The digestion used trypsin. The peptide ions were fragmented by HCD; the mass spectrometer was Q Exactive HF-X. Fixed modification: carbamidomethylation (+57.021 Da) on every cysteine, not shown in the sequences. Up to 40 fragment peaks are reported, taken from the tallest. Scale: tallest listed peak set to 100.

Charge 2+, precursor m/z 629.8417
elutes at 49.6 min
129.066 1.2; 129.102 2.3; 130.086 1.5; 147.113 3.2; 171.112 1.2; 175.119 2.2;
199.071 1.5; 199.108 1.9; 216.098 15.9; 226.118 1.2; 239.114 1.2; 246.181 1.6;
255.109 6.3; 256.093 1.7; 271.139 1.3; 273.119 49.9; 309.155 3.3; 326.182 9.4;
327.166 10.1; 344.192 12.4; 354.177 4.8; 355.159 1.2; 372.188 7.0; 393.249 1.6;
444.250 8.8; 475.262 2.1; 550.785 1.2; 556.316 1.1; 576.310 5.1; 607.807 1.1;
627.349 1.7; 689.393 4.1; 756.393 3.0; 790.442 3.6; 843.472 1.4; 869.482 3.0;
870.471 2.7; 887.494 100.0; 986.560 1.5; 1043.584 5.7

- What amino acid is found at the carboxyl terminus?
  That is arginine (R).

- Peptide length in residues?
  Number of residues: 12.

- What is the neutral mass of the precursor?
  1257.669 Da, the result of (m/z minus 1.00728) times 2.

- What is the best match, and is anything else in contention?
  TNGVPTLTSVNR (confident, 99%)

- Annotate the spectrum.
  y8+ 887.49
b3+ 273.12
b2+ 216.10
a4+ 344.19
y8++ 444.25
b4+ 372.19
b3-H2O+ 255.11
y10+ 1043.58
y5+ 576.31
b4-H2O+ 354.18
y6+ 689.39
y7+ 790.44
y8-H2O+ 869.48
y8-NH3+ 870.47
y1+ 175.12
y4+ 475.26
internal PT 199.11
b3-NH3+ 256.09
b2-NH3+ 199.07
y9+ 986.56
internal NGV 271.14
b4-NH3+ 355.16
internal PT-CO 171.11